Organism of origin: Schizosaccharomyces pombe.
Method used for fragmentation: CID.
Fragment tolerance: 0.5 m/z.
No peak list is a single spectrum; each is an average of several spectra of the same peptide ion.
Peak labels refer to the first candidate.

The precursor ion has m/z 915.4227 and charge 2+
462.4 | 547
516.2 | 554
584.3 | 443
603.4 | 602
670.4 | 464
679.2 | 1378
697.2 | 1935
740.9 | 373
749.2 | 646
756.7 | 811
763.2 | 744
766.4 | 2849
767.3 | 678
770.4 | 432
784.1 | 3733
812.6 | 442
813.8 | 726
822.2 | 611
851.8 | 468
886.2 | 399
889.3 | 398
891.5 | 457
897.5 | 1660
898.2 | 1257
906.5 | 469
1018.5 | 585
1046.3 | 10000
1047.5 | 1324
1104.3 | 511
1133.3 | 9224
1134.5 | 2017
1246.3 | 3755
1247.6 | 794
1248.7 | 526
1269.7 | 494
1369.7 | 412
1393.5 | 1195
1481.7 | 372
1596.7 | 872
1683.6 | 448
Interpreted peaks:
763.2 → y6
1046.3 → y8
1133.3 → y9
1246.3 → y10
1393.5 → y11
740.9 → y12^2
822.2 → y13^2
584.3 → b5
697.2 → b6
784.1 → b7
1596.7 → b13
1683.6 → b14
679.2 → b6-18
766.4 → b7-18
906.5 → p-18^2
767.3 → b7-18+i
1047.5 → y8+i
1134.5 → y9+i
Leading candidate: GEYSFLSPWWDDISK
Posterior probability: 99%
Modifications: none; Molecular formula: C87H116N18O26; Calculated monoisotopic mass: 1828.8308 Da